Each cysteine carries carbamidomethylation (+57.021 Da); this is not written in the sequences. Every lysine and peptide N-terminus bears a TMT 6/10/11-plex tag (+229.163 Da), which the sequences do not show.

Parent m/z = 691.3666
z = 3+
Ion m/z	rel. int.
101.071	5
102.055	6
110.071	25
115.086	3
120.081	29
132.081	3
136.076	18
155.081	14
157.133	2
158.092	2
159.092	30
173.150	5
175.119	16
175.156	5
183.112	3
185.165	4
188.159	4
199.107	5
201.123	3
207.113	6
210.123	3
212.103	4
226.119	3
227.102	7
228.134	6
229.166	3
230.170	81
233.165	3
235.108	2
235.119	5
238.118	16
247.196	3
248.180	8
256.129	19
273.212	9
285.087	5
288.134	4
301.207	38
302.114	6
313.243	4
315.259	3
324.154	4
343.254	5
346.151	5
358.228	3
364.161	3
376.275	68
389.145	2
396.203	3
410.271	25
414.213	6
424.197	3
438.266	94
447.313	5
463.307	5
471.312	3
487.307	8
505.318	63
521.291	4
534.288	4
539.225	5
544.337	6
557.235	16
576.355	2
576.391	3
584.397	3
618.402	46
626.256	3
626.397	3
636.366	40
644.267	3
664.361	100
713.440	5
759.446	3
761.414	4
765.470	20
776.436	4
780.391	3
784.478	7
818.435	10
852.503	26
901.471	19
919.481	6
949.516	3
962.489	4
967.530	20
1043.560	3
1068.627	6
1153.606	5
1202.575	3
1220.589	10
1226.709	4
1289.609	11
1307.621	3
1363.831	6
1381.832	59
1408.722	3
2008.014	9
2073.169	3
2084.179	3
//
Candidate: AHPEPGTWDSFLEK - 0.99
PTMs: only the fixed ones; Theoretical neutral mass: 2071.0780 Da; Precursor mass error: -0.0 ppm; Matched intensity: 75%; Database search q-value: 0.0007; Taxon: Homo sapiens; Measured neutral mass: 2071.078 Da
Annotation: y_1 (376.275); y_2 (505.318); y_3 (618.402); y_4 (765.470); y_5 (852.503); y_6 (967.530); y_7 (1153.606); y_10 (1408.722); b_1 (301.207); b_2 (438.266); b_4 (664.361); b_5 (761.414); b_6 (818.435); b_7 (919.481); b_9 (1220.589); b_10 (1307.621); y_2-18 (487.307); y_6-18 (949.516); b_7-18 (901.471); b_9-18 (1202.575); b_10-18 (1289.609); a_1 (273.212); a_2 (410.271); a_4 (636.366); internal PG (155.081); internal PE-28 (199.107); internal SF-28 (207.113); internal PE (227.102); internal SF (235.108); internal HP (235.119); internal PGT-18 (238.118); internal PGT (256.129); internal TW (288.134); internal WD (302.114); internal PEP (324.154); internal HPE-18 (346.151); internal HPE (364.161); internal WDS (389.145); internal PGTWD (557.235); internal PGTWDS (644.267); imm(E) (102.055); imm(H) (110.071); imm(F) (120.081); imm(W) (159.092); whole tag (230.170)

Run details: The sample material stems from Homo sapiens. Experimental condition: material: esophageal biopsy; multiplexed: Barrett's esophagus, paired adjacent normal and non-Barrett's control biopsies. The peptides result from digestion with trypsin. Acquisition instrument: Q Exactive HF-X. Peaks come from MaxQuant's processed lists, in which most multiply charged fragments are given as 1+.